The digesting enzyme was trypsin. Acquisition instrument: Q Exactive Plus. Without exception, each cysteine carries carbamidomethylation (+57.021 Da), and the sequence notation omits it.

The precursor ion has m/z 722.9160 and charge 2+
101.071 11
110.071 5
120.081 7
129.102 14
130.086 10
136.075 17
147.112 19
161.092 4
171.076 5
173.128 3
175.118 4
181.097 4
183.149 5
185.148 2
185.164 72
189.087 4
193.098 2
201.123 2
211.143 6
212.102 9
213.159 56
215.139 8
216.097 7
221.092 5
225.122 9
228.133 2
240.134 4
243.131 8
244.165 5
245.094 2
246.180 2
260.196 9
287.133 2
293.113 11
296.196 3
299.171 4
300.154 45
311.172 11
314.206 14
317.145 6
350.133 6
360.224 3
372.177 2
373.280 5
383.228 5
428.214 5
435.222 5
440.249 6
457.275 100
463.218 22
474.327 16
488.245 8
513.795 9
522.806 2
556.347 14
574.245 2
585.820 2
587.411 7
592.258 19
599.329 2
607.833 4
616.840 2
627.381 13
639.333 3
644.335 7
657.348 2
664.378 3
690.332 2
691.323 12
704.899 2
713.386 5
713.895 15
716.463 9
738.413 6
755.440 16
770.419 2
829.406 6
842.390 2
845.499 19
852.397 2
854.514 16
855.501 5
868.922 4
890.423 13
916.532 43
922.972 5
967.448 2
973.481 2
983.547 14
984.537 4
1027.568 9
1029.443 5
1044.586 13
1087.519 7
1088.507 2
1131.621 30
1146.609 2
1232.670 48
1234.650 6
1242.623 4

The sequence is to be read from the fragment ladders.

The precursor ion at m/z 722.9160 carries charge 2+, so its neutral mass is 1443.817 Da.

Stepping through the y ions from the C-terminus, beginning from water plus a proton (19.018):
y1 147.112: +128.094 = K
y2 260.196: +113.084 = L/I
y3 373.280: +113.084 = L/I
y4 474.327: +101.047 = T
y5 587.411: +113.084 = L/I
y7 845.499: +258.088 = a gap consistent with E + E
y8 916.532: +71.033 = A
y9 1044.586: +128.054 = Q
y10 1131.621: +87.035 = S
y11 1232.670: +101.049 = T
Remaining mass between the last y ion and MH+: 212.15 = a gap that could be L/I + V

b series from the N-terminal end, starting value H+ (1.007):
b2 213.159: +212.152 = a gap that could be L/I + V
b3 314.206: +101.047 = T

These steps get as far as [gap 212.152]TSQA[gap 258.088]LTLLK, leaving the gaps open. L = Leu or Ile.

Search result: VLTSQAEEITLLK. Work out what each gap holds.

212.152 = VL (calculated 212.152)
258.088 = EE (calculated 258.085)
The whole peptide comes to 1443.818 Da, against 1443.817 measured.

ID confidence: 99%
Peak labels:
mz,ion
147.11,y1
260.20,y2
373.28,y3
474.33,y4
587.41,y5
845.50,y7
916.53,y8
1044.59,y9
1131.62,y10
1232.67,y11
616.84,y11^2
213.16,b2
314.21,b3
129.10,y1-H2O
130.09,y1-NH3
1027.57,y9-NH3
513.80,y9-H2O^2
607.83,y11-H2O^2
664.38,y12-H2O^2
296.20,b3-H2O
383.23,b4-H2O
185.16,a2
287.13,int(SQA)
317.15,int(TSQ)
372.18,int(EEI)
101.07,Q immonium